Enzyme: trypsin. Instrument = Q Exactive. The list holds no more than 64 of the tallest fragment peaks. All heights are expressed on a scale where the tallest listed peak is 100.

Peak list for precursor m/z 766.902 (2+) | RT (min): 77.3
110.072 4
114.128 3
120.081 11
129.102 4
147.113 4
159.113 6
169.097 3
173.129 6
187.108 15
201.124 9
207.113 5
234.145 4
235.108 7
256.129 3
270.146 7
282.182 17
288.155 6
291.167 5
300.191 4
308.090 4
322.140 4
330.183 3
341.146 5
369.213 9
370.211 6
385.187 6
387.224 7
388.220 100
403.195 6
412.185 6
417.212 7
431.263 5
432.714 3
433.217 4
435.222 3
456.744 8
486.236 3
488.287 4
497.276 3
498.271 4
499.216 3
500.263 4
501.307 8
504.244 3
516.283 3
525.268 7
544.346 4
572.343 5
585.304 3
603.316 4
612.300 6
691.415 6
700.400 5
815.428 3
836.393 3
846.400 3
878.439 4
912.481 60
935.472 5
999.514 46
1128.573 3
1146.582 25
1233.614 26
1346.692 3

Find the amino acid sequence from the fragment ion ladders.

The precursor is at m/z 766.902, its charge is 2+, and its neutral mass is 1531.789 Da.

Stepping through the y ions from the C-terminus, beginning from water plus a proton (19.018):
y1 147.113: +128.095 = K
y2 234.145: +87.032 = S
y3 291.167: +57.022 = G
y4 388.220: +97.053 = P
y5 501.307: +113.087 = L/I
y6 572.343: +71.036 = A
y7 700.400: +128.057 = Q
y8 815.428: +115.028 = D
y9 912.481: +97.053 = P
y10 999.514: +87.033 = S
y11 1146.582: +147.068 = F
y12 1233.614: +87.032 = S
y13 1346.692: +113.078 = L/I
Interval from the last y ion to the full peptide (MH+): 186.10 = maybe S + V; order not shown

b ladder as read from the N-terminus, with a proton (1.007) as the base:
b2 187.108: +186.101 = maybe S + V; order not shown
b3 300.191: +113.083 = L/I
b4 387.224: +87.033 = S

The steps fix [186.101]LSFSPDQALPGSK, where a mass stands for residues that they leave open. Mass does not tell L from I, so L stands for either.

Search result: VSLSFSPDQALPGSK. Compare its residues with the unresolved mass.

VS weighs 186.100, for the gap of 186.101.
Peptide mass: 1531.788 Da (calculated).

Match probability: 99%
Fragment assignments: 388.220 -> y4, 912.481 -> y9, 999.514 -> y10, 1233.614 -> y12, 1146.582 -> y11, 282.182 -> b3-18, 187.108 -> b2, 120.081 -> F immonium, 201.124 -> internal SL, 369.213 -> b4-18, 456.744 -> y9^2, 501.307 -> y5, 387.224 -> b4, 235.108 -> internal SF, 525.268 -> internal PDQAL, 270.146 -> internal SLS-18, 173.129 -> internal SL-28, 412.185 -> internal PDQA, 159.113 -> a2, 370.211 -> y4-18, 288.155 -> internal SLS, 700.400 -> y7, 572.343 -> y6, 291.167 -> y3, 341.146 -> internal PDQ, 207.113 -> internal SF-28, 500.263 -> y10^2, 147.113 -> y1, 300.191 -> b3, 322.140 -> internal SFS, 129.102 -> y1-18, 603.316 -> b6-18, 234.145 -> y2, 1346.692 -> y13, 169.097 -> b2-18, 815.428 -> y8, 516.283 -> b5-18, 435.222 -> internal SLSF